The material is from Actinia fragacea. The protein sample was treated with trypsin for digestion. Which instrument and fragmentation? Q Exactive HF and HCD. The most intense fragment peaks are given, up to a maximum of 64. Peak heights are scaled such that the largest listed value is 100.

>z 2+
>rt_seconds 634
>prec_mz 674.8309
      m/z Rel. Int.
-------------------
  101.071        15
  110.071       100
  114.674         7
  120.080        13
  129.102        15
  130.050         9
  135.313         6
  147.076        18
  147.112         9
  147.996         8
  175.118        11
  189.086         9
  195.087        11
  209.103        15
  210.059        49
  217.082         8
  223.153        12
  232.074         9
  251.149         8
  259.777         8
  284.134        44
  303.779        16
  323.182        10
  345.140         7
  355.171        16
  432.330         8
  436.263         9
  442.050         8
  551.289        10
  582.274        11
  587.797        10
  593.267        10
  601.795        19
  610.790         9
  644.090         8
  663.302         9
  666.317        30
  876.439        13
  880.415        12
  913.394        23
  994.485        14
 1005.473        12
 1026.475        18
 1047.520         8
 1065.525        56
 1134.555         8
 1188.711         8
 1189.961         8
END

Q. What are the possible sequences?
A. KGHLDDSLQAHQ
Match probability: 99%

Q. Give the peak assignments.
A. 101.071 = Q immonium, 110.071 = H immonium, 130.050 = y_1-NH3, 147.076 = y_1, 195.087 = GH internal, 209.103 = AH internal, 223.153 = HL-CO internal, 251.149 = HL internal, 284.134 = y_2, 323.182 = b_3, 355.171 = y_3, 436.263 = b_4, 551.289 = b_5, 582.274 = y_10++, 601.795 = b_11++, 610.790 = y_11++, 666.317 = b_6, 913.394 = y_8, 994.485 = b_9, 1026.475 = y_9, 1047.520 = b_10-H2O, 1065.525 = b_10